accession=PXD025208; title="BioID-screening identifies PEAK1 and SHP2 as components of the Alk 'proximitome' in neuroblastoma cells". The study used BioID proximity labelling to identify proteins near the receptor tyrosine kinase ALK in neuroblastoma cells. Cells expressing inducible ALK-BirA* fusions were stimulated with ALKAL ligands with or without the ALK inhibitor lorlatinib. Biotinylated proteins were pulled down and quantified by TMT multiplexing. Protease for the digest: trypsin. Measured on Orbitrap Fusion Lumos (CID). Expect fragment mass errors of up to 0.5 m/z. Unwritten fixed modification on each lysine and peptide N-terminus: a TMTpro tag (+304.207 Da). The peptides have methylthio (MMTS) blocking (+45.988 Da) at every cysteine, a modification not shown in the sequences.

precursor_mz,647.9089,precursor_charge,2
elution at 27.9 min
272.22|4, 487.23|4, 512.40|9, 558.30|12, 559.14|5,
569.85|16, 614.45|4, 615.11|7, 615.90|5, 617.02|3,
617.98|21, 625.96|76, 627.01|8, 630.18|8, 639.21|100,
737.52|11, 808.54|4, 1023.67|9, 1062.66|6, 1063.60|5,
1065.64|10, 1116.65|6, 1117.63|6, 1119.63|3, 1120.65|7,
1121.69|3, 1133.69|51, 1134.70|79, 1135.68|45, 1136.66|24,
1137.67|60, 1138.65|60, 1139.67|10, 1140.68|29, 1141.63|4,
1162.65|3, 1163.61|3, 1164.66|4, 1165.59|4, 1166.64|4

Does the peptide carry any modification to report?
Negative.

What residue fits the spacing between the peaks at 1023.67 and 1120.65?
Peak-to-peak difference 96.98; matches proline (P), residue mass 97.05.

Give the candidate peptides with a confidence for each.
KAGGTPR (prob. 0.90)

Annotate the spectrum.
mz,ion
272.22,y2
487.23,y5
558.30,y6
737.52,b1
808.54,b2
1023.67,b5
512.40,b5²⁺
1120.65,b6
639.21,precursor-H2O²⁺
559.14,y6 isotope
1121.69,b6 isotope